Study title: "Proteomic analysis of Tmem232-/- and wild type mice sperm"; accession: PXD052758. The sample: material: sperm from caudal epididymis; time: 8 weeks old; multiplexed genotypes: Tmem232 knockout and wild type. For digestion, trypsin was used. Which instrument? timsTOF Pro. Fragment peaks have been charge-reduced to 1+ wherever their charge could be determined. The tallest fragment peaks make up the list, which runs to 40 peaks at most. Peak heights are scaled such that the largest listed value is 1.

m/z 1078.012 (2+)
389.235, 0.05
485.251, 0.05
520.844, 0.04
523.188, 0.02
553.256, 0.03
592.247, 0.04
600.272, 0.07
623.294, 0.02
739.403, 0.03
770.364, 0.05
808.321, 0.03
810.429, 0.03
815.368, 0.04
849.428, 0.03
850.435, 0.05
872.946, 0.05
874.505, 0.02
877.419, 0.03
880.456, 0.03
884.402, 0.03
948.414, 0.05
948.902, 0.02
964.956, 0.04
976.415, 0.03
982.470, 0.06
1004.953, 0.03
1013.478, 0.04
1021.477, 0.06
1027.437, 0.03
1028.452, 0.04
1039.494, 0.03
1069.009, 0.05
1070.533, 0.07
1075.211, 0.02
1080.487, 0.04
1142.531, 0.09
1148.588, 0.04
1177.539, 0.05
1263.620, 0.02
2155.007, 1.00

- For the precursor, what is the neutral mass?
  Taking the proton mass 1.00728 off the m/z and then multiplying by 2 gives 2154.009 Da.

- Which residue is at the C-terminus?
  Lysine, symbol K.

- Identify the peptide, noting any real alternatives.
    INAWDLHYYMTQTEELK: 99%

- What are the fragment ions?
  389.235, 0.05 y3+
485.251, 0.05 b4+
520.844, 0.04 ?
523.188, 0.02 ?
553.256, 0.03 ?
592.247, 0.04 ?
600.272, 0.07 b5+
623.294, 0.02 ?
739.403, 0.03 ?
770.364, 0.05 ?
808.321, 0.03 ?
810.429, 0.03 ?
815.368, 0.04 ?
849.428, 0.03 ?
850.435, 0.05 ?
872.946, 0.05 ?
874.505, 0.02 ?
877.419, 0.03 ?
880.456, 0.03 ?
884.402, 0.03 ?
948.414, 0.05 b15++
948.902, 0.02 ?
964.956, 0.04 ?
976.415, 0.03 ?
982.470, 0.06 ?
1004.953, 0.03 b16++
1013.478, 0.04 b8+
1021.477, 0.06 y16++
1027.437, 0.03 ?
1028.452, 0.04 ?
1039.494, 0.03 ?
1069.009, 0.05 prec-H2O++
1070.533, 0.07 ?
1075.211, 0.02 ?
1080.487, 0.04 ?
1142.531, 0.09 y9+
1148.588, 0.04 ?
1177.539, 0.05 ?
1263.620, 0.02 ?
2155.007, 1.00 prec+

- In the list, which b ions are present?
  b4, b5, b8, b15 and b16.

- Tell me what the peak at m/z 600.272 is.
  The ion observed at m/z 600.272 is b5+. It represents the first 5 residues (INAWD), charge 1+.

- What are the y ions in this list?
  y3, y9 and y16.

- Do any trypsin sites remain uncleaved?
  No site was missed.